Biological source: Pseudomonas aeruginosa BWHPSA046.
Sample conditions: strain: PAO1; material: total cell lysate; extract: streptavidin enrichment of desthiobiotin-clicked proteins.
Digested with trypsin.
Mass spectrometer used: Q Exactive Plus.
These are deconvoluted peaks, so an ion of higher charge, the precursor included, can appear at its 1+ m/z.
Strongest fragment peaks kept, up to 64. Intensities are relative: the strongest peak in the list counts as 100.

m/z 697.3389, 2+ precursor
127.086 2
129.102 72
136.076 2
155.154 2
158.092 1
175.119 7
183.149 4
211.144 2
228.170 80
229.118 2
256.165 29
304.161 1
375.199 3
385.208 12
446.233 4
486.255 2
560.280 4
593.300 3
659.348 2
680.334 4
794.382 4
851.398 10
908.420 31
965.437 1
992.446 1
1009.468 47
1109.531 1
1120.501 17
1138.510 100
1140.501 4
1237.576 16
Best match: (+57.02)-VVETGGNSFAAER
Reliability: 0.80
Runners-up: none of these (0.20)
Neutral mass: 1392.663 Da
Annotation: 175.119 y1 | 304.161 y2 | 375.199 y3 | 446.233 y4 | 593.300 y5 | 680.334 y6 | 794.382 y7 | 851.398 y8 | 908.420 y9 | 1009.468 y10 | 1138.510 y11 | 1237.576 y12 | 256.165 b2 | 385.208 b3 | 486.255 b4 | 158.092 y1-NH3 | 992.446 y10-NH3 | 1120.501 y11-H2O | 129.102 a1 | 228.170 a2 | 229.118 int VE